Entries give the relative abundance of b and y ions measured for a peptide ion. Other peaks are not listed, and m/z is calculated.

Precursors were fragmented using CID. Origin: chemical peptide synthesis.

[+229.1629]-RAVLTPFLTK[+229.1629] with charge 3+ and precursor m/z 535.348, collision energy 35
193.639[2] <b1++>|229.158[2] <b2++>|278.692[2] <b3++>|295.707[2] <y3++>|335.234[7] <b4++>|
369.242[2] <y4++>|376.276[36] <y1>|385.758[1] <b5++>|386.271[27] <b1>|417.768[38] <y5++>|
434.284[14] <b6++>|468.292[10] <y6++>|477.323[100] <y2>|507.819[62] <b7++>|524.834[2] <y7++>|
556.377[3] <b3>|564.361[47] <b8++>|590.407[61] <y3>|614.884[10] <b9++>|669.461[7] <b4>|
737.476[19] <y4>|770.509[23] <b5>|834.529[19] <y5>|935.576[2] <y6>|1014.630[10] <b7>|
1127.714[1] <b8>

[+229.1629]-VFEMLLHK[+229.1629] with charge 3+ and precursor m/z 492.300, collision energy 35
257.171[82] <y2++>|313.713[26] <y3++>|329.239[2] <b1>|370.255[5] <y4++>|376.276[77] <y1>|
435.775[28] <y5++>|476.307[2] <b2>|513.335[100] <y2>|550.312[20] <b7++>|573.831[3] <y7++>|
605.350[30] <b3>|626.419[21] <y3>|736.390[48] <b4>|739.503[2] <y4>|849.474[54] <b5>|
962.558[36] <b6>

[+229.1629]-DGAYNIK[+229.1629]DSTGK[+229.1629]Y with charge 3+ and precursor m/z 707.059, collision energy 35
345.197[8] <b1>|402.219[2] <b2>|473.256[4] <b3>|539.339[2] <y2>|596.361[8] <y3>|
610.856[17] <b7++>|628.866[10] <y7++>|636.319[5] <b4>|668.369[100] <b8++>|685.408[7] <y8++>|
697.408[5] <y4>|711.885[2] <b9++>|742.430[7] <y9++>|750.362[8] <b5>|762.409[4] <b10++>|
784.440[44] <y5>|790.920[3] <b11++>|823.961[7] <y10++>|859.480[3] <y11++>|863.446[6] <b6>|
887.991[33] <y12++>|899.467[12] <y6>|1256.725[2] <y7>|1335.731[3] <b8>

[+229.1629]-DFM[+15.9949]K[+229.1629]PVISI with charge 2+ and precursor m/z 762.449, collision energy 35
332.218[1] <y3>|345.197[12] <b1>|443.302[10] <y6++>|492.266[4] <b2>|498.783[11] <b4++>|
516.820[1] <y7++>|528.339[4] <y5>|547.309[4] <b5++>|590.354[31] <y8++>|596.844[26] <b6++>|
639.301[16] <b3>|653.386[100] <b7++>|696.902[42] <b8++>|885.597[3] <y6>|996.559[5] <b4>|
1032.632[2] <y7>|1179.701[8] <y8>|1305.764[3] <b7>

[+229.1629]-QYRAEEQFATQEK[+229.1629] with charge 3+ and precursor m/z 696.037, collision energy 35
339.200[5] <b3++>|358.229[5] <b1>|367.716[2] <y4++>|376.276[26] <y1>|439.240[23] <b5++>|
503.761[33] <b6++>|505.318[26] <y2>|521.292[2] <b2>|567.791[28] <b7++>|633.377[33] <y3>|
641.325[39] <b8++>|669.841[5] <y9++>|677.393[65] <b3>|705.359[9] <y10++>|727.367[18] <b10++>|
734.425[35] <y4>|783.410[2] <y11++>|791.397[40] <b11++>|805.462[21] <y5>|855.918[100] <b12++>|
864.941[16] <y12++>|877.473[5] <b5>|952.530[11] <y6>|1006.516[4] <b6>|1080.589[7] <y7>|
1134.574[5] <b7>|1209.631[4] <y8>|1281.642[4] <b8>|1352.680[4] <b9>|1453.727[4] <b10>

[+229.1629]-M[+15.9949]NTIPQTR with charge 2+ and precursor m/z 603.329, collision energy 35
377.206[10] <b1>|501.278[80] <y4>|592.296[20] <b3>|614.362[20] <y5>|705.380[100] <b4>|
715.410[10] <y6>|829.453[30] <y7>|1031.539[10] <b7>

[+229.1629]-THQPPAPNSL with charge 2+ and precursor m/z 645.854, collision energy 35
331.218[2] <b1>|395.724[1] <b5++>|430.230[26] <y4>|431.243[13] <b6++>|468.277[12] <b2>|
479.769[3] <b7++>|480.749[1] <y9++>|501.267[2] <y5>|536.790[16] <b8++>|580.307[22] <b9++>|
596.335[100] <b3>|598.320[10] <y6>|693.388[3] <b4>|695.372[85] <y7>|790.441[1] <b5>|
823.431[3] <y8>|861.478[58] <b6>

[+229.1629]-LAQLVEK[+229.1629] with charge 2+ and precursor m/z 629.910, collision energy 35
343.254[61] <b1>|359.239[3] <y4++>|376.276[64] <y1>|414.291[52] <b2>|423.268[1] <y5++>|
458.787[1] <y6++>|505.318[67] <y2>|542.350[83] <b3>|604.387[75] <y3>|655.434[63] <b4>|
717.471[61] <y4>|754.502[52] <b5>|845.529[44] <y5>|883.545[43] <b6>|916.567[100] <y6>

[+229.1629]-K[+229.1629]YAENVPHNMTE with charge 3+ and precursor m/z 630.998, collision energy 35
249.108[2] <y2>|475.789[4] <b4++>|494.192[1] <y4>|532.811[12] <b5++>|571.251[6] <y10++>|
582.345[100] <b6++>|699.401[22] <b8++>|728.303[6] <y6>|756.422[7] <b9++>|821.942[4] <b10++>|
872.466[3] <b11++>|1163.682[2] <b6>

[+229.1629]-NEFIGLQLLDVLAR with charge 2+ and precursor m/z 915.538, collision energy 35
344.213[18] <b1>|359.240[5] <y3>|458.309[94] <y4>|473.256[59] <b2>|573.336[23] <y5>|
620.324[71] <b3>|686.420[13] <y6>|733.408[72] <b4>|790.430[38] <b5>|799.504[16] <y7>|
903.514[27] <b6>|927.562[16] <y8>|1031.572[35] <b7>|1040.646[15] <y9>|1097.668[100] <y10>|
1144.656[20] <b8>|1210.752[46] <y11>|1257.740[16] <b9>|1357.820[57] <y12>|1372.767[98] <b10>|
1471.836[13] <b11>|1486.863[16] <y13>|1584.920[10] <b12>|1655.957[16] <b13>